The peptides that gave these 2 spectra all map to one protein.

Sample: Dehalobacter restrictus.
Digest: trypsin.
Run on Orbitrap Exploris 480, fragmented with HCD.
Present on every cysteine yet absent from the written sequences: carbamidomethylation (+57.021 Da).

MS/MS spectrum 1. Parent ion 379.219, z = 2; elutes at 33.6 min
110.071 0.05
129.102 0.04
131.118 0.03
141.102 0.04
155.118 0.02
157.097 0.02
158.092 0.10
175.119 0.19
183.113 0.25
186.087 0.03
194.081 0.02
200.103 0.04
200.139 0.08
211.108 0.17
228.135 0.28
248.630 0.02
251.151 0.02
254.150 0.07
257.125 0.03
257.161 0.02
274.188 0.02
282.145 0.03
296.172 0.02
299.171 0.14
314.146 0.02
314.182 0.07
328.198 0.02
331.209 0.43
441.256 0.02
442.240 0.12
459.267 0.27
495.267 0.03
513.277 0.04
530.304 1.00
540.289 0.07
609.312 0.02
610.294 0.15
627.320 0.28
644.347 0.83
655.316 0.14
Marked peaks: 175.119 is y1 +R, 274.188 is y2 +V, 331.209 is y3 +G, 459.267 is y4 +Q, 530.304 is y5 +A, 644.347 is y6 +N, 228.135 is b2 +LN, 299.171 is b3 +A, 158.092 is y1-NH3, 257.161 is y2-NH3, 314.182 is y3-NH3, 441.256 is y4-H2O, 442.240 is y4-NH3, 513.277 is y5-NH3, 627.320 is y6-NH3, 211.108 is b2-NH3, 282.145 is b3-NH3, 200.139 is a2, 129.102 is internal-GV-CO, 157.097 is internal-GV, 186.087 is internal-NA, 200.103 is internal-AQ, 257.125 is internal-AQG, 314.146 is internal-NAQ
Shortlist:
* LNAQGVR | near certain

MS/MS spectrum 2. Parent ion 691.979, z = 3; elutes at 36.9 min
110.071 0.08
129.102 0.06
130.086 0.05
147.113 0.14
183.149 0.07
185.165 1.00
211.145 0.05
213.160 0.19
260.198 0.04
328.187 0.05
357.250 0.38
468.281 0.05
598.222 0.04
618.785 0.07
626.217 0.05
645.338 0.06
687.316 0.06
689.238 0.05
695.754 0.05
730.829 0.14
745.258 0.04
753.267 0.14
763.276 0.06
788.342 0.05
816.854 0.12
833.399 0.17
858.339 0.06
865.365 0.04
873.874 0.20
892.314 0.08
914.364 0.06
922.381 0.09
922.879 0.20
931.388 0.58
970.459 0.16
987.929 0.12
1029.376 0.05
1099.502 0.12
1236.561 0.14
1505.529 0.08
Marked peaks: 147.113 is y1 +K, 260.198 is y2 +L, 357.250 is y3 +P, 645.338 is y5 +CQ, 833.399 is y7 +GM, 970.459 is y8 +H, 1099.502 is y9 +E, 1236.561 is y10 +H, 618.785 is y10++, 687.316 is y11++ +H, 730.829 is y12++ +S, 788.342 is y13++ +D, 816.854 is y14++ +G, 873.874 is y15++ +N, 931.388 is y16++ +D, 987.929 is y17++ +I, 213.160 is b2 +VI, 328.187 is b3 +D, 129.102 is y1-H2O, 130.086 is y1-NH3, 468.281 is y4-NH3, 865.365 is y15-NH3++, 922.381 is y16-H2O++, 922.879 is y16-NH3++, 185.165 is a2, 183.149 is internal-PL-CO, 211.145 is internal-PL, 110.071 is imm. H
Shortlist:
* VIDNGDSHHEHGMCQPLK | near certain

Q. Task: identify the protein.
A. Diguanylate cyclase (GQ588_12120, A0A857DJ63).

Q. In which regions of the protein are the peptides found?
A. VIDNGDSHHEHGMCQPLK (39-56), LNAQGVR (79-85).

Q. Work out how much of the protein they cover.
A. The peptides cover 25 of the 121 residues, i.e. 21%.